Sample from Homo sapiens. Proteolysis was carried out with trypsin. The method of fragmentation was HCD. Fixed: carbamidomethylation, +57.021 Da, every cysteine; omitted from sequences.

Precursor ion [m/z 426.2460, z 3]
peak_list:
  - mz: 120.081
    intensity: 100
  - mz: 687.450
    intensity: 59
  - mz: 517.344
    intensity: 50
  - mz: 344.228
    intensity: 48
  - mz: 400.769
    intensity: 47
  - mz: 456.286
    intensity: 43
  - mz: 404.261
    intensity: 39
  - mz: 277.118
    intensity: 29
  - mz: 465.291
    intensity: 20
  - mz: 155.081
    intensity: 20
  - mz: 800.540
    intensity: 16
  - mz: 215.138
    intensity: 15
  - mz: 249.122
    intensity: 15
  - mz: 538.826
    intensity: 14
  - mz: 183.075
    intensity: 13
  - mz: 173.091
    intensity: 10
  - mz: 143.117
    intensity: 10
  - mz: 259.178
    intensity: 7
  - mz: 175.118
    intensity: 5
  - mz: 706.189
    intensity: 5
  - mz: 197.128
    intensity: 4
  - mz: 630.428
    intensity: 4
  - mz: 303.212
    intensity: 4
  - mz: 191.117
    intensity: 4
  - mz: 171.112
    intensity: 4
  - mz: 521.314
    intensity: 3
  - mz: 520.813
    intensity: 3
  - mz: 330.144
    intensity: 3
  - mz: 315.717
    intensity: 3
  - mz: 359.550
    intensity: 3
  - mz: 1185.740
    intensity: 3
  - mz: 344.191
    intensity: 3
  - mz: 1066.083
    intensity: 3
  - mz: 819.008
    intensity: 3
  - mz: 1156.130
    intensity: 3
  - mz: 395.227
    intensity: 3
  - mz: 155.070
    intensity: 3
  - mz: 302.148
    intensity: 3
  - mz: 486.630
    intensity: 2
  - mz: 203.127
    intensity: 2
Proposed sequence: EAFEIGLLTKR (99%)
Elemental formula: C58H97N15O17
Calculated mass: 1275.7187 Da
Explained intensity: 90%
Taxon: Homo sapiens
Observed mass: 1275.716 Da
Stretches of unproven order: E1-A2
Peak annotations:
- 120.081: imm F
- 687.450: y6
- 517.344: y4
- 344.228: y6^2
- 400.769: y7^2
- 456.286: y8-H2O^2
- 404.261: y3
- 277.118: int. FE
- 465.291: y8^2
- 800.540: y7
- 215.138: int. LT
- 249.122: int. FE-CO
- 538.826: y9^2
- 183.075: b2-H2O
- 173.091: a2
- 143.117: int. IG-CO
- 259.178: y4^2
- 175.118: y1
- 197.128: int. LT-H2O
- 630.428: y5
- 303.212: y2
- 171.112: int. IG
- 330.144: b3-H2O
- 315.717: y5^2
- 359.550: y9^3